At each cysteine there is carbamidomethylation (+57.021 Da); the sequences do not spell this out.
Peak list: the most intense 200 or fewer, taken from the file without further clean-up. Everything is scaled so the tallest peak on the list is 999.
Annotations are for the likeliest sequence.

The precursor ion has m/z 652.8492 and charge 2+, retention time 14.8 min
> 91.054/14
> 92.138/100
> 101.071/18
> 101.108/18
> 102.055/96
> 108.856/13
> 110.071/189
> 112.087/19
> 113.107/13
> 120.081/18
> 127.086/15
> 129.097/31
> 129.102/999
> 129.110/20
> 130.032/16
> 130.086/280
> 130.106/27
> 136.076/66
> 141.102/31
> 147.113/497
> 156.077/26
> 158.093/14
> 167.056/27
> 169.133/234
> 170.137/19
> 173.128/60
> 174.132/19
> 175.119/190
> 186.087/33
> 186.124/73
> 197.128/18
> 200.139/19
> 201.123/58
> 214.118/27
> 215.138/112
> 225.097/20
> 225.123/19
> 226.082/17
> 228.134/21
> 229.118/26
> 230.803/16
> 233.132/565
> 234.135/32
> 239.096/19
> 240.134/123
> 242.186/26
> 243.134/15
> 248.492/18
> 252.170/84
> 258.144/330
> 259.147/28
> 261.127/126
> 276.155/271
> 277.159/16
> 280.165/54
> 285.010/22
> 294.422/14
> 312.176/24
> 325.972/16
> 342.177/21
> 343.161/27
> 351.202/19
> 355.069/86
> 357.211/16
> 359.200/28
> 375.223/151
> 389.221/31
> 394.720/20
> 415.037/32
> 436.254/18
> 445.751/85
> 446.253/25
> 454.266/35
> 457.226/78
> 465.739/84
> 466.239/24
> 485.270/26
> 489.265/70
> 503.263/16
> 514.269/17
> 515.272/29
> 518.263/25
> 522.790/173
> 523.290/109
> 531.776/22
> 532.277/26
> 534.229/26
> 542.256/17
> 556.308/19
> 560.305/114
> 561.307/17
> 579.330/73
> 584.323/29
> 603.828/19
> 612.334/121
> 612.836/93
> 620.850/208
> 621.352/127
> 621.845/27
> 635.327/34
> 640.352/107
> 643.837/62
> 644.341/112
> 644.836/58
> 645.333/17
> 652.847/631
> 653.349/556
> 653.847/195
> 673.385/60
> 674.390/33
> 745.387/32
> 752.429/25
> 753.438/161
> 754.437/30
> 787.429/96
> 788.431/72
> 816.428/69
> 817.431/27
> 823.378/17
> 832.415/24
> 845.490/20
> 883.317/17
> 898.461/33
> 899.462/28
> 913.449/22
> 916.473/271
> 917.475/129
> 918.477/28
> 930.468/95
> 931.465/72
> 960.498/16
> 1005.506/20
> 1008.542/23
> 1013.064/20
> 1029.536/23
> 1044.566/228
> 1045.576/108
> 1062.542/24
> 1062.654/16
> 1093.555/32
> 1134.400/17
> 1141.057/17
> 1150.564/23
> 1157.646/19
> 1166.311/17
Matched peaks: 101.108 (immonium K) | 102.055 (immonium E) | 129.102 (y1-H2O) | 130.086 (y1-NH3) | 147.113 (y1) | 158.093 (internal AN-CO) | 186.087 (internal AN) | 186.124 (internal NV-CO) | 197.128 (b2-CH4SO) | 200.139 (internal NL-CO) | 201.123 (internal VE-CO) | 214.118 (internal NV) | 228.134 (internal NL) | 229.118 (internal VE) | 233.132 (a2) | 234.135 (a2 iso1) | 242.186 (internal LK) | 258.144 (y2-H2O) | 259.147 (y2-H2O iso1) | 261.127 (b2) | 276.155 (y2) | 277.159 (y2 iso1) | 343.161 (internal NVE) | 357.211 (y3-H2O) | 375.223 (y3) | 389.221 (b3) | 454.266 (b4-CH4SO) | 457.226 (b8-NH3++) | 465.739 (b8++) | 466.239 (b8++ iso1) | 485.270 (internal LKEN) | 489.265 (y4) | 514.269 (y9-NH3++) | 515.272 (b9++) | 518.263 (b4) | 522.790 (y9++) | 523.290 (y9++ iso1) | 560.305 (y5) | 561.307 (y5 iso1) | 579.330 (y10++) | 620.850 (parent-CH4SO++) | 621.352 (parent-CH4SO++ iso1) | 643.837 (parent-H2O++) | 652.847 (parent++) | 653.349 (parent++ iso1) | 653.847 (parent++ iso2) | 673.385 (y6) | 674.390 (y6 iso1) | 745.387 (b6) | 752.429 (b7-CH4SO) | 787.429 (y7) | 788.431 (a7) | 816.428 (b7) | 817.431 (b7 iso1) | 898.461 (y8-H2O) | 899.462 (y8-H2O iso1) | 913.449 (b8-NH3) | 916.473 (y8) | 917.475 (y8 iso1) | 918.477 (y8 iso2) | 930.468 (b8) | 931.465 (b8 iso1) | 1029.536 (b9) | 1044.566 (y9) | 1045.576 (y9 iso1) | 1157.646 (y10)
Peptide call: M(+15.99)LKENLANVEK 99%
Formula: C55H97N15O19S
Precursor mass error: +2.5 ppm
Share of listed intensity explained: 71%
Taxon: Roseburia intestinalis
Observed mass: 1303.684 Da

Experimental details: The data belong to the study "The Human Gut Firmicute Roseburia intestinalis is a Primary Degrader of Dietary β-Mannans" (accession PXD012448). Species sampled: Roseburia intestinalis L1-82. Sample details: strain: L1-82; genome: PRJNA30005; medium: YCFA with 0.5% acetylated galactoglucomannan; time: mid-exponential phase. Proteins were cut into peptides with trypsin. MS2 spectra: HCD, acquired on Q Exactive.